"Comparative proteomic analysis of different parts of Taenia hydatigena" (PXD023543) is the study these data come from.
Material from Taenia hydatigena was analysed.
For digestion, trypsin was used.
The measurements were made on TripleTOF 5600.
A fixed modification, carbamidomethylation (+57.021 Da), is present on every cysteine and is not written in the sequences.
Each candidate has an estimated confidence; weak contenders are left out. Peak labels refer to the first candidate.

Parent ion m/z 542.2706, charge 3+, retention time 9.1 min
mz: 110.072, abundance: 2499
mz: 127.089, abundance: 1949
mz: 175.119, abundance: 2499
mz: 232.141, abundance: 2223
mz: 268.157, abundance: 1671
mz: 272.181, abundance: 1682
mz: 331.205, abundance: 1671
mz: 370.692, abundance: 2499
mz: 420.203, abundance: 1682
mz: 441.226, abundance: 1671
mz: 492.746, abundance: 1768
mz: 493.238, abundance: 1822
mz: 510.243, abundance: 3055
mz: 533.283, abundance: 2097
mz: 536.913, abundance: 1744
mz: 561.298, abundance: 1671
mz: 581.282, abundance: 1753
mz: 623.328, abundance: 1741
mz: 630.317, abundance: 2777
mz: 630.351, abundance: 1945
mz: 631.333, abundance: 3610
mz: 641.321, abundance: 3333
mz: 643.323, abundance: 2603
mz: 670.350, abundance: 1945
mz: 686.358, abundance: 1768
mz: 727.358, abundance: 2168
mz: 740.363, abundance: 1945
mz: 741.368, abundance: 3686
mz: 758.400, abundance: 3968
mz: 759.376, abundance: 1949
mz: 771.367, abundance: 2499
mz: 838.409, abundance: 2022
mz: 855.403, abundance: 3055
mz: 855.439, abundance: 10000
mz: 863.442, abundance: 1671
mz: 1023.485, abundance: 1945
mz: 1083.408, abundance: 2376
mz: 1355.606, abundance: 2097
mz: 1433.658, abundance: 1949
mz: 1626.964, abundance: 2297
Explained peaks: y1 +R = 175.119, y2 +G = 232.141, y3 +V = 331.205, y7 = 758.400, y8 +P = 855.439, y9++ +E = 492.746, b8 = 641.321, y7-NH3 = 741.368, y8-NH3 = 838.409, b16-NH3 = 1433.658
Call: ASASGPGIEPQGNQVGR, 0.90
Modifications: none | Elemental formula: C66H109N23O25 | Monoisotopic mass: 1623.7965 Da | Error: -4.0 ppm | Matched intensity: 34% | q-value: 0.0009 | Neutral mass: 1623.790 Da | Residues whose order the peaks leave open: A1-I8, Q11-Q14